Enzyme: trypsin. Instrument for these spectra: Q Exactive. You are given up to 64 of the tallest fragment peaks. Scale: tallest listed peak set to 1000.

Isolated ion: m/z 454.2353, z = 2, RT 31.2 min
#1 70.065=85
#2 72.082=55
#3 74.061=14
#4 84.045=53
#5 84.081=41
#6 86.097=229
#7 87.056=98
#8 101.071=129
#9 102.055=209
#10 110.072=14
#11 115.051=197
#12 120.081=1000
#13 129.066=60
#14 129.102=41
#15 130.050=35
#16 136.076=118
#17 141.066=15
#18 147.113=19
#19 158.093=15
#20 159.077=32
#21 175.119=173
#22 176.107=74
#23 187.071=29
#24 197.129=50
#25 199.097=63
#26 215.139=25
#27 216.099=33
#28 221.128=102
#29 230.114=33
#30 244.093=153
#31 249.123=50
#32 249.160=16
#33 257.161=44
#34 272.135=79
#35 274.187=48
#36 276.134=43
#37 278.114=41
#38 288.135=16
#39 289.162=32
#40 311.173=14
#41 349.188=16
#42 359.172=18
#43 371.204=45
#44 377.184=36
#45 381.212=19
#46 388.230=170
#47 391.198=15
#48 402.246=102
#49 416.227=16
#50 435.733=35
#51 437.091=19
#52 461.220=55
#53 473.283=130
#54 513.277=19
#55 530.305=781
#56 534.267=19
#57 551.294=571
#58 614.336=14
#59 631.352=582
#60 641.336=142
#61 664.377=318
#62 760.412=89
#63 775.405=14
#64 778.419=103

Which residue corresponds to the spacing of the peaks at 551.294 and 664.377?
Observed difference: 113.083. Matching residue: leucine or isoleucine (L/I). Residue mass: 113.084.

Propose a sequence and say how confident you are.
GGELYNVR (prob. 99%)

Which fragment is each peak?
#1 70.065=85 [?]
#2 72.082=55 [Imm-V]
#3 74.061=14 [?]
#4 84.045=53 [Imm-E-H2O]
#5 84.081=41 [?]
#6 86.097=229 [Imm-L/I]
#7 87.056=98 [a2]
#8 101.071=129 [?]
#9 102.055=209 [Imm-E]
#10 110.072=14 [?]
#11 115.051=197 [b2]
#12 120.081=1000 [?]
#13 129.066=60 [?]
#14 129.102=41 [?]
#15 130.050=35 [?]
#16 136.076=118 [Imm-Y]
#17 141.066=15 [?]
#18 147.113=19 [?]
#19 158.093=15 [y1-NH3]
#20 159.077=32 [?]
#21 175.119=173 [y1]
#22 176.107=74 [?]
#23 187.071=29 [?]
#24 197.129=50 [?]
#25 199.097=63 [?]
#26 215.139=25 [?]
#27 216.099=33 [a3]
#28 221.128=102 [?]
#29 230.114=33 [?]
#30 244.093=153 [b3]
#31 249.123=50 [?]
#32 249.160=16 [?]
#33 257.161=44 [y2-NH3]
#34 272.135=79 [?]
#35 274.187=48 [y2]
#36 276.134=43 [?]
#37 278.114=41 [?]
#38 288.135=16 [?]
#39 289.162=32 [?]
#40 311.173=14 [?]
#41 349.188=16 [?]
#42 359.172=18 [?]
#43 371.204=45 [y3-NH3]
#44 377.184=36 [internal YNV]
#45 381.212=19 [?]
#46 388.230=170 [y3]
#47 391.198=15 [internal LYN]
#48 402.246=102 [?]
#49 416.227=16 [?]
#50 435.733=35 [?]
#51 437.091=19 [?]
#52 461.220=55 [?]
#53 473.283=130 [?]
#54 513.277=19 [?]
#55 530.305=781 [?]
#56 534.267=19 [y4-NH3]
#57 551.294=571 [y4]
#58 614.336=14 [?]
#59 631.352=582 [?]
#60 641.336=142 [?]
#61 664.377=318 [y5]
#62 760.412=89 [?]
#63 775.405=14 [y6-H2O]
#64 778.419=103 [?]

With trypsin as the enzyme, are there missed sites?
None present.

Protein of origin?
Elongation factor G (fusA, A0A0B7GY56, Treponema phagedenis), residues 336 to 343.

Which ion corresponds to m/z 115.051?
At m/z 115.051 the ion is b2, which denotes the first 2 residues (GG), charge 1+.

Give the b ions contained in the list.
b2 and b3.